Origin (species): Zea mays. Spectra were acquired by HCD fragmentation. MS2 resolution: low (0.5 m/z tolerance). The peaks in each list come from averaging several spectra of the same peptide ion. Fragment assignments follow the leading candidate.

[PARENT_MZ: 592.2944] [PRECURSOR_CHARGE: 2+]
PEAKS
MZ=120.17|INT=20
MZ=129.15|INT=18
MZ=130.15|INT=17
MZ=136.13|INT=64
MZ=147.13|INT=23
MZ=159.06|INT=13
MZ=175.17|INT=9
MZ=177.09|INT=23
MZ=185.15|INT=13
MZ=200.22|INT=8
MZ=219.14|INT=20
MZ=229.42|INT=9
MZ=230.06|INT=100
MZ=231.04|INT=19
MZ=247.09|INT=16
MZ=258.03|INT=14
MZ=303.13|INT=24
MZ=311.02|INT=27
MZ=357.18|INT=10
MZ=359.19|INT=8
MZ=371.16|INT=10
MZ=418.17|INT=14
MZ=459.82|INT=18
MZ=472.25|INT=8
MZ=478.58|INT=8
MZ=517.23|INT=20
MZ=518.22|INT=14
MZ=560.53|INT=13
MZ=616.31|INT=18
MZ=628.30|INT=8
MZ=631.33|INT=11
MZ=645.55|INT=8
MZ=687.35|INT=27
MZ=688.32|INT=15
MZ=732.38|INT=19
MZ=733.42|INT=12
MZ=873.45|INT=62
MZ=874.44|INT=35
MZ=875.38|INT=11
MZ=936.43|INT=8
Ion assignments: y1-H2O = 129.15 | y1 = 147.13 | immonium W = 159.06 | y3 = 303.13 | b2 = 311.02 | y4 = 418.17 | y5 = 517.23 | y6 = 616.31 | y7 = 687.35 | y7 M+1 = 688.32 | y8 = 873.45 | y8 M+1 = 874.44
Putative peptide: YM[Oxidation]WAVVDGVK
Estimated probability: 0.99
Molecular formula: C55H82N12O15S
Order taken from the database: Y1-M2, G8-V9